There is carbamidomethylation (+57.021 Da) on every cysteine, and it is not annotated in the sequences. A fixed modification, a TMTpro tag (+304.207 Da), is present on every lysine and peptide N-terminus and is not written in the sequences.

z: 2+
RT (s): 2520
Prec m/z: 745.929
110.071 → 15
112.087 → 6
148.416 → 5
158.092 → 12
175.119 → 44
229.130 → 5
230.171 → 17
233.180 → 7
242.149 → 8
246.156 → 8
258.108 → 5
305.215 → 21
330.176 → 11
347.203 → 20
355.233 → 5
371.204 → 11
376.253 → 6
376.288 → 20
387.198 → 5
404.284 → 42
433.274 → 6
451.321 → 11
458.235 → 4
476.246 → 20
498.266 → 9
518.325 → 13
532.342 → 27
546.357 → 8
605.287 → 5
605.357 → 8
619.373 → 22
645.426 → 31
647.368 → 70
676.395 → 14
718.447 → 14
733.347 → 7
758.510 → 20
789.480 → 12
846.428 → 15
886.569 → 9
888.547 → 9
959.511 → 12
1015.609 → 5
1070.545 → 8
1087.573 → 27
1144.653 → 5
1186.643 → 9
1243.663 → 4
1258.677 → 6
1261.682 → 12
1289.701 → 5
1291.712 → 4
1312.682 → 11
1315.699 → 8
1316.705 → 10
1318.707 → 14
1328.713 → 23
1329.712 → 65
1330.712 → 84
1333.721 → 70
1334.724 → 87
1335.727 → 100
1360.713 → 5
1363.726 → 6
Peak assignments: y1 (175.12) | y2 (246.16) | y3 (347.20) | y4 (476.25) | y5 (605.29) | y6 (733.35) | y7 (846.43) | y8 (959.51) | y9 (1087.57) | b1 (404.28) | b2 (532.34) | b3 (645.43) | b4 (758.51) | b5 (886.57) | b6 (1015.61) | b7 (1144.65) | y1-NH3 (158.09) | y2-NH3 (229.13) | y3-NH3 (330.18) | y4-H2O (458.24) | y9-NH3 (1070.55) | a1 (376.29) | internal QLL (355.23) | imm. R-NH3 (112.09) | cleaved tag (305.22)
Leading candidate: VQLLQEETAR
Conf.: firm, 99%
Competing matches: -
Modifications: only the fixed ones; Formula: C58[13C]7H112N16[15N]2O21; Cleavages seen: 9 of 9; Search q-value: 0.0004; Taxon: Homo sapiens; Order not fixed by the main ion series: none

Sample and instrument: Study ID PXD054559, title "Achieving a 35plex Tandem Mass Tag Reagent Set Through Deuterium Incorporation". Biological source: Homo sapiens. Experimental condition: material: cells. Digestion: trypsin. Fragmentation was carried out by HCD.